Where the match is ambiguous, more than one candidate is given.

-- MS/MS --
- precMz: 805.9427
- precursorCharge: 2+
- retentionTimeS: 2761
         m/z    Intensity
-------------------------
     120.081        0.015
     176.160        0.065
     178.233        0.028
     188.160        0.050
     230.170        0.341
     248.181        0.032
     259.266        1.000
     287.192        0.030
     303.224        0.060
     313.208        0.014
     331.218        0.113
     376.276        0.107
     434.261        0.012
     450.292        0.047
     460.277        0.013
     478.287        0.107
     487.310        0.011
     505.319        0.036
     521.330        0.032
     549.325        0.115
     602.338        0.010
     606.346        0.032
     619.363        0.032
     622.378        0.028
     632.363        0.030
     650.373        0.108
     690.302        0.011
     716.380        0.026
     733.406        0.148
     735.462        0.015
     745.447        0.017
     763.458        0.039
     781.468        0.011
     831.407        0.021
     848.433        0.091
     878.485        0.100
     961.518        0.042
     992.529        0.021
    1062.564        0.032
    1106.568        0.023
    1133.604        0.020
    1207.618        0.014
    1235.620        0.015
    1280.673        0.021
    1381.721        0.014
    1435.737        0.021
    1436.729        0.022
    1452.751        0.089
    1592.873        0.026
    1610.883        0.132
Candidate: (+229.16)-TFATLDNNEK(+229.16)
Confidence in the match: 0.99
Modifications: a TMT 6/10/11-plex tag on the N-terminus and a TMT 6/10/11-plex tag on K10; Formula: C65[13C]8H117N15[15N]2O23; Intensity explained: 58%; Cleavages seen: 9 of 9; Protein match: Leucine--tRNA ligase (leuS, P36430); Position in protein: 21-30; Organism: Bacillus subtilis; Observed mass: 1609.871 Da
What each peak is: immonium F (120.081); cleaved tag (230.170); a(1) (303.224); b(1) (331.218); y(1) (376.276); a(2) (450.292); b(2)-H2O (460.277); b(2) (478.287); y(2)-H2O (487.310); y(2) (505.319); a(3) (521.330); b(3) (549.325); y(3)-NH3 (602.338); y(3) (619.363); a(4) (622.378); b(4)-H2O (632.363); b(4) (650.373); y(4)-NH3 (716.380); y(4) (733.406); a(5) (735.462); b(5)-H2O (745.447); b(5) (763.458); y(5)-NH3 (831.407); y(5) (848.433); b(6) (878.485); y(6) (961.518); b(7) (992.529); y(7) (1062.564); b(8) (1106.568); y(8) (1133.604); a(9) (1207.618); b(9) (1235.620); y(9) (1280.673); precursor (1610.883)

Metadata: The biological source of the sample is Bacillus subtilis PY79. Experimental condition: strain: PY79; material: mature spores; extract: high pH reversed-phase peptide fraction; fraction: 4. Digestion enzyme: trypsin. Spectra from Orbitrap Fusion.